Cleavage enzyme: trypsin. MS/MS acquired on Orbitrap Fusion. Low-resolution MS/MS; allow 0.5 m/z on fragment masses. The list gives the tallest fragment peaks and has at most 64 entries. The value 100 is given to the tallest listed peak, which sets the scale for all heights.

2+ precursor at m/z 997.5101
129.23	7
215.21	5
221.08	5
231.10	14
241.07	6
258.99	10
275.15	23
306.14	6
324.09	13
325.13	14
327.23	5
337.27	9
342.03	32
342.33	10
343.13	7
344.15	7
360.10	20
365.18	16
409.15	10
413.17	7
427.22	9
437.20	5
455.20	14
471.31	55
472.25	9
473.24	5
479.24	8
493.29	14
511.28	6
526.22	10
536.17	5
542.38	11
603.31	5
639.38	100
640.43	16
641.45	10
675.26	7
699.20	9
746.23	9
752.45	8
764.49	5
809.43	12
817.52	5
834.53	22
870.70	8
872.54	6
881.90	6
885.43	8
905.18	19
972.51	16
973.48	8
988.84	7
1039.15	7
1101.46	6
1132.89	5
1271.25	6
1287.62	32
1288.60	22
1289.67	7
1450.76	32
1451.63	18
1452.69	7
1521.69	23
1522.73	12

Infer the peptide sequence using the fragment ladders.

Neutral precursor mass: 1993.006 Da, from m/z 997.5101 at charge 2+.

y ladder (C-terminus first), start = water + proton (19.018):
y2 275.15: +256.13 = perhaps K/Q + K/Q
y4 471.31: +196.16 = a gap, perhaps P + V
y5 542.38: +71.07 = A
y6 639.38: +97.00 = P
y7 752.45: +113.07 = L/I
y8 809.43: +56.98 = G
y9 972.51: +163.08 = Y
y10 1101.46: +128.95 = E
y 1287.62: +186.16 = a gap, perhaps W, or A + D, or E + G, or S + V
y 1450.76: +163.14 = Y
y 1521.69: +70.93 = A
Gap between the last y ion and the whole peptide (MH+): 472.32 = an unresolved gap

b series read N-terminus first; origin at a proton (1.007):
b2 258.99: +257.98 = perhaps E + E
b3 360.10: +101.11 = T
b 764.49: +404.39 = an unresolved gap

From b 360.10, y 1521.69 and the neutral mass: 113.23 = L/I
From b 764.49, y 1287.62 and the neutral mass: 57.09 = G
From b 764.49, y 1101.46 and the neutral mass: 129.07 = E

These steps get as far as [257.98]TLAYGEEYGLPA[196.16][256.13], leaving the gaps open. Any L could be I.

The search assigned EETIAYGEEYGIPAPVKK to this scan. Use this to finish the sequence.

EE accounts for the 257.98 gap (calc. 258.085).
PV accounts for the 196.16 gap (calc. 196.121).
KK accounts for the 256.13 gap (calc. 256.190).
Peptide mass: 1993.004 Da (calculated).

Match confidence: 99%
Fragment assignments:
231.10,a2
241.07,b2-H2O
258.99,b2
275.15,y2
342.03,b3-H2O
360.10,b3
455.20,b4-H2O
471.31,y4
472.25,y4 iso1
526.22,b5-H2O
542.38,y5
639.38,y6
640.43,y6 iso1
746.23,b7-H2O
752.45,y7
764.49,b7
809.43,y8
972.51,y9
973.48,y9 iso1
1101.46,y10
1287.62,y12
1288.60,y12 iso1
1450.76,y13
1451.63,y13 iso1
1521.69,y14
1522.73,y14 iso1